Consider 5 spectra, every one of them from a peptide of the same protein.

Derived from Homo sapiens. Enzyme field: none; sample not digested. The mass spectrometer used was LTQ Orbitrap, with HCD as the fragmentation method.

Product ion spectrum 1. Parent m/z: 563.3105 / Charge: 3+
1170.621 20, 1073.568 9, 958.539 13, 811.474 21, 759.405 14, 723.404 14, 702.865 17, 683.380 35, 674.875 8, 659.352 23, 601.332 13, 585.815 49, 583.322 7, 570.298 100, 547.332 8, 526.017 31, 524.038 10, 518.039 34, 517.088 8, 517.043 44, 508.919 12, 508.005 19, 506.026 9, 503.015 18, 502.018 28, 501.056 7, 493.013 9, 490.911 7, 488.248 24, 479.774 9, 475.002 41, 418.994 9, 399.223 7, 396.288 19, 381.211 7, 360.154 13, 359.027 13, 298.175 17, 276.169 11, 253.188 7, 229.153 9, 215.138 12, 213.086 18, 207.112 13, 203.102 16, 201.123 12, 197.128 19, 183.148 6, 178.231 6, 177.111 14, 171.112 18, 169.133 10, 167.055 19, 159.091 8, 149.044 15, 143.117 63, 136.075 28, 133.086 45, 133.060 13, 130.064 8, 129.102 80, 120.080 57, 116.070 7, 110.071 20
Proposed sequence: GIISFPDFKIPSNPR - 0.99
Annotated peaks:
- 570.298: y5+
- 683.380: y6+
- 811.474: y7+
- 958.539: y8+
- 479.774: y8++
- 1073.568: y9+
- 1170.621: y10+
- 585.815: y10++
- 659.352: y11++
- 702.865: y12++
- 759.405: y13++
- 171.112: b2+
- 143.117: a2+
- 298.175: int IPS
- 360.154: int FPD
- 488.248: int PDFK
- 601.332: int PDFKI
- 120.080: imm F

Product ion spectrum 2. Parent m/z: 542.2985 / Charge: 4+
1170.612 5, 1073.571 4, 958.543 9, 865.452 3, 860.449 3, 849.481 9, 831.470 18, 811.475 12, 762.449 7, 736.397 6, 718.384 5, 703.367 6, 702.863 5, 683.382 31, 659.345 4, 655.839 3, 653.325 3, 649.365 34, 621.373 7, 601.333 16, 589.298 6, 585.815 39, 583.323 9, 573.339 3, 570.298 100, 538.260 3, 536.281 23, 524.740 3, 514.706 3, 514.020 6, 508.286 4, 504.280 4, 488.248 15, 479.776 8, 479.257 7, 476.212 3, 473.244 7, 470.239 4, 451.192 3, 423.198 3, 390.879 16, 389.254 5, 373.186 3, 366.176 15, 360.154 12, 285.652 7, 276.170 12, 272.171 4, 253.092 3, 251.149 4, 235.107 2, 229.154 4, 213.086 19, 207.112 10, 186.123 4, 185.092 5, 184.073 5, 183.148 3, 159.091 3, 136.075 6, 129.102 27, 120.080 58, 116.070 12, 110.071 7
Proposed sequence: IDHIGIISFPDFKIPSNPR - 0.99
Annotated peaks:
- 272.171: y2+
- 473.244: y4+
- 570.298: y5+
- 285.652: y5++
- 683.382: y6+
- 811.475: y7+
- 958.543: y8+
- 479.776: y8++
- 1073.571: y9+
- 1170.612: y10+
- 585.815: y10++
- 390.879: y10+++
- 659.345: y11++
- 702.863: y12++
- 366.176: b3+
- 479.257: b4+
- 536.281: b5+
- 649.365: b6+
- 762.449: b7+
- 849.481: b8+
- 831.470: b8-H2O+
- 508.286: a5+
- 621.373: a6+
- 185.092: int PS
- 207.112: int SF-CO
- 213.086: int PD
- 235.107: int SF
- 251.149: int HI
- 253.092: int DH
- 276.170: int FK
- 360.154: int FPD
- 389.254: int FKI
- 423.198: int DHIG
- 488.248: int PDFK
- 504.280: int DFKI
- 601.333: int PDFKI
- 110.071: imm H
- 120.080: imm F
- 703.367: y12++ isotope

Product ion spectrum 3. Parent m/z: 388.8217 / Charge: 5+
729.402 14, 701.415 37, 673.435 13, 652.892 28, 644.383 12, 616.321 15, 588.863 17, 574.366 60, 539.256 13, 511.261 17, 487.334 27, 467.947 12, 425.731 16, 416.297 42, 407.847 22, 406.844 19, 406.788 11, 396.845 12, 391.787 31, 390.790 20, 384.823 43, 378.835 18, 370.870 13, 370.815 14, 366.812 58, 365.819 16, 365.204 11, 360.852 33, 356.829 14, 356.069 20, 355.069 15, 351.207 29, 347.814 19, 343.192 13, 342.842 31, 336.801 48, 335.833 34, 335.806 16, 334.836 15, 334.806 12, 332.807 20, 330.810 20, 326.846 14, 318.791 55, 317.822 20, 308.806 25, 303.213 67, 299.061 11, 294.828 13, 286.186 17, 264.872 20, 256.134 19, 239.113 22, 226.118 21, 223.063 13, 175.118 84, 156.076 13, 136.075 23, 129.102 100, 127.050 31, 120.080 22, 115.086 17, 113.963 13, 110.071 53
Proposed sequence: GDKTHPQFRSIVSALKR - 0.99
Annotated peaks:
- 175.118: y1+
- 303.213: y2+
- 416.297: y3+
- 487.334: y4+
- 574.366: y5+
- 673.435: y6+
- 588.863: y10++
- 652.892: y11++
- 701.415: y12++
- 467.947: y12+++
- 539.256: b5+
- 286.186: y2-NH3+
- 644.383: y11-NH3++
- 511.261: a5+
- 616.321: int PQFRS
- 729.402: int PQFRSI
- 110.071: imm H
- 120.080: imm F

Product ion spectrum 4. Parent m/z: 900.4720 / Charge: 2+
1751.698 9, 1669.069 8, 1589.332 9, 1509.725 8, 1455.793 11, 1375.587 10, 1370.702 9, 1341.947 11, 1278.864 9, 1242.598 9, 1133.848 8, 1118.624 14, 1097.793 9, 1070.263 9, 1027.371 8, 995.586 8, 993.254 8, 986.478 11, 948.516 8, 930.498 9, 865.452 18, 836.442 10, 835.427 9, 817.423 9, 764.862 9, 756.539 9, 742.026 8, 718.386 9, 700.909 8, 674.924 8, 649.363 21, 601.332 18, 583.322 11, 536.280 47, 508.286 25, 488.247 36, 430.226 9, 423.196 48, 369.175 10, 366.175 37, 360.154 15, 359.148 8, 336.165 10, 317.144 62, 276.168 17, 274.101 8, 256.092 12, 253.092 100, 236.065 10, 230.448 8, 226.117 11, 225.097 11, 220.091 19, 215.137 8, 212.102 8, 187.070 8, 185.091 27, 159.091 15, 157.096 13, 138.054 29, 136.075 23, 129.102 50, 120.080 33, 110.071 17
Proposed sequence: DHIGIISFPDFKIPSN - 0.99
Annotated peaks:
- 220.091: y2+
- 317.144: y3+
- 430.226: y4+
- 253.092: b2+
- 366.175: b3+
- 423.196: b4+
- 536.280: b5+
- 649.363: b6+
- 1242.598: b11+
- 1370.702: b12+
- 718.386: b7-H2O+
- 865.452: b8-H2O+
- 225.097: a2+
- 508.286: a5+
- 157.096: int PS-CO
- 185.091: int PS
- 276.168: int FK
- 360.154: int FPD
- 488.247: int PDFK
- 601.332: int PDFKI
- 110.071: imm H
- 120.080: imm F

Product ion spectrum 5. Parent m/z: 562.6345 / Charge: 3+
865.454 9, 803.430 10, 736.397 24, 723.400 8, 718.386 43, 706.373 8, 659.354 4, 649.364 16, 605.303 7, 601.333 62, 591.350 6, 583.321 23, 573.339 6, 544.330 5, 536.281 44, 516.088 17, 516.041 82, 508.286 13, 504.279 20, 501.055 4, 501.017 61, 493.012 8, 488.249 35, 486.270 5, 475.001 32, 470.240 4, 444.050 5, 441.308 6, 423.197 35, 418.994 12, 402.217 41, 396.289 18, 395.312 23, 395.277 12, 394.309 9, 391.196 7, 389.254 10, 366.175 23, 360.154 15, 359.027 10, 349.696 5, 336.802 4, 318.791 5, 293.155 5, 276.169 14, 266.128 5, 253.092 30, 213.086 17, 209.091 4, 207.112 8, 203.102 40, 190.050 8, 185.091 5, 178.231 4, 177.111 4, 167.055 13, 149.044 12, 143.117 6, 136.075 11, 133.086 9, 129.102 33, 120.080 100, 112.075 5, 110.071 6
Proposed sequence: DHIGIISFPDFKIPS - 0.99
Annotated peaks:
- 203.102: y2+
- 591.350: y5+
- 706.373: y6+
- 803.430: y7+
- 402.217: y7++
- 253.092: b2+
- 366.175: b3+
- 423.197: b4+
- 536.281: b5+
- 649.364: b6+
- 736.397: b7+
- 185.091: y2-H2O+
- 573.339: y5-H2O+
- 718.386: b7-H2O+
- 865.454: b8-H2O+
- 508.286: a5+
- 360.154: int FPD
- 389.254: int FKI
- 391.196: int DFK
- 488.249: int PDFK
- 504.279: int DFKI
- 601.333: int PDFKI
- 110.071: imm H
- 120.080: imm F

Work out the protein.
Complement C5 (C5, P01031).